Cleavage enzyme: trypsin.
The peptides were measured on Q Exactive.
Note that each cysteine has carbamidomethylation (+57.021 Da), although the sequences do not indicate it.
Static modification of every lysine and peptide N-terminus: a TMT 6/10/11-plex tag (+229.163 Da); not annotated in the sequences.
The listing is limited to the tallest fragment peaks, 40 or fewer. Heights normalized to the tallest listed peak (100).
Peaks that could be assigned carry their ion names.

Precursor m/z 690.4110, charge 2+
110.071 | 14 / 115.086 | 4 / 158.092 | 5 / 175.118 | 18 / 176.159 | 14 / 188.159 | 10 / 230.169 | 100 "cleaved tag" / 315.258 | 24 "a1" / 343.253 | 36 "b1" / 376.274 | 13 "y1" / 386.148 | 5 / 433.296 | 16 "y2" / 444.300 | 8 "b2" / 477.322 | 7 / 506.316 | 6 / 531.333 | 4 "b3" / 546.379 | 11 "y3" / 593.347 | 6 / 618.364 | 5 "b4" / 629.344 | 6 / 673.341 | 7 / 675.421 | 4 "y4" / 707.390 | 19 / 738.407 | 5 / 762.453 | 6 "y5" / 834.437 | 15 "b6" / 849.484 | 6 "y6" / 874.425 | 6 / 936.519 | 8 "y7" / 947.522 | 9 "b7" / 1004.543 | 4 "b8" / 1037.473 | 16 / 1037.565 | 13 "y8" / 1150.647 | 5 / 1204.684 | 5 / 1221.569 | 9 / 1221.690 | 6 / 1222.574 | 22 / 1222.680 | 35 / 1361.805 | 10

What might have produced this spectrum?
1. LTSSSEIGK	almost certain, 99%

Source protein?
W2 domain-containing protein (NEMVEDRAFT_v1g218444, A7SW76), residues 530 to 538; the same sequence is also encoded elsewhere (other genes: 3).

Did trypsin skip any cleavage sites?
None present.

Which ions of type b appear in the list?
b1, b2, b3, b4, b6, b7 and b8.